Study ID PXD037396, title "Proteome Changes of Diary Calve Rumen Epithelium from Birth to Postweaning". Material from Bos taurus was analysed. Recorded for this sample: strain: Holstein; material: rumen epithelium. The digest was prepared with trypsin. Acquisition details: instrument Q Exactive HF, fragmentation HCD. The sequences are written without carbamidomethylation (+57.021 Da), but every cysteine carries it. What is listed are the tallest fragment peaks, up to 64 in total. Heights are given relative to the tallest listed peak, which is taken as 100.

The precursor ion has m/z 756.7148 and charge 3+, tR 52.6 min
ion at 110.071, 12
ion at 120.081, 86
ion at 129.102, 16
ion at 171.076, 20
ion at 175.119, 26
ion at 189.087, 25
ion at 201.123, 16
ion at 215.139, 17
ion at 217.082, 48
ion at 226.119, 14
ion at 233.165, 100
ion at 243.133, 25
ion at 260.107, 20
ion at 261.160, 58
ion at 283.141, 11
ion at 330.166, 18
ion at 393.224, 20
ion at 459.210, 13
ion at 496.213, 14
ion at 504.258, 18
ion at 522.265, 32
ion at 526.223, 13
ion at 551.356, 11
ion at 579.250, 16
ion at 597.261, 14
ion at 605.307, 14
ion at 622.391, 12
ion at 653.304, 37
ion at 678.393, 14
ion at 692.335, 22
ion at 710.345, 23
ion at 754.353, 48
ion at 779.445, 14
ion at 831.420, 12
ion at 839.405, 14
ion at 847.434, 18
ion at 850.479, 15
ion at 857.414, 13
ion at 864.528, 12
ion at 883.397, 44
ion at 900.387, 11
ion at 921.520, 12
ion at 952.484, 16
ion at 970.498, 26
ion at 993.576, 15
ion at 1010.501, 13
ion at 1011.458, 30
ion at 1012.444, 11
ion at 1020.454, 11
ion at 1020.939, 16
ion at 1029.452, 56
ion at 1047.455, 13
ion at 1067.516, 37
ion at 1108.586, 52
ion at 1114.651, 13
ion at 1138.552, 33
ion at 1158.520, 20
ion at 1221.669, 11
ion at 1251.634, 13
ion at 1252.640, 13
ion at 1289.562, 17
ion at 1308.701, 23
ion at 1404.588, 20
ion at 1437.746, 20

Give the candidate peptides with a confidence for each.
TDLEMQIESLN[Deamidated]EELAYLKK - almost certain, 99%

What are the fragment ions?
ion	m/z
y4	551.356
y5	622.391
y7	864.528
y9	1108.586
y10	1221.669
y11	1308.701
y12	1437.746
b2	217.082
b3	330.166
b4	459.210
b9	1047.455
y1-H2O	129.102
b9-H2O	1029.452
a2	189.087